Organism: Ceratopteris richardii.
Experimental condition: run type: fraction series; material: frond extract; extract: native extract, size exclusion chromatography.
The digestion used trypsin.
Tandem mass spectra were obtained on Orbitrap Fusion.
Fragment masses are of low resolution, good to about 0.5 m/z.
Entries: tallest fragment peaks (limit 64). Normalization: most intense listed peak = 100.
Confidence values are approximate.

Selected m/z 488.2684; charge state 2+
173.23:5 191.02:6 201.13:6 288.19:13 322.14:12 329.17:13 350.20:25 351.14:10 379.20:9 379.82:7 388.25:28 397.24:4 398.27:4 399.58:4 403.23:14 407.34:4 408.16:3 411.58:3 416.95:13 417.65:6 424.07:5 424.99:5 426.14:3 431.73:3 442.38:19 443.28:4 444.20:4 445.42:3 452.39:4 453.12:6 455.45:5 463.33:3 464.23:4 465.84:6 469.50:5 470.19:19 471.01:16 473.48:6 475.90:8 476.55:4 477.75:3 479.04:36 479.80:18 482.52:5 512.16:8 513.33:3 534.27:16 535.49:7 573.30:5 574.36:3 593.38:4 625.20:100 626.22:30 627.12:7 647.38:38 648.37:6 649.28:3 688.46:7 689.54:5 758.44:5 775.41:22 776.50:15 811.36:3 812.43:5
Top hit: SLQLMDLR
Est. probability: 0.99
Theoretical neutral mass: 974.5219 Da
Precursor mass error: +0.4 ppm
Share of listed intensity explained: 36%
Precursor neutral mass: 974.522 Da
Residues whose order the peaks leave open: S1-L2, L7-R8
Fragment annotation: {"201.13": "b2", "288.19": "y2", "329.17": "b3", "379.20": "y6-H2O²⁺", "388.25": "y6²⁺", "403.23": "y3", "442.38": "b4", "443.28": "b4 isotope", "479.04": "prec-H2O²⁺", "534.27": "y4", "573.30": "b5", "647.38": "y5", "648.37": "y5 isotope", "688.46": "b6", "758.44": "y6-NH3", "775.41": "y6"}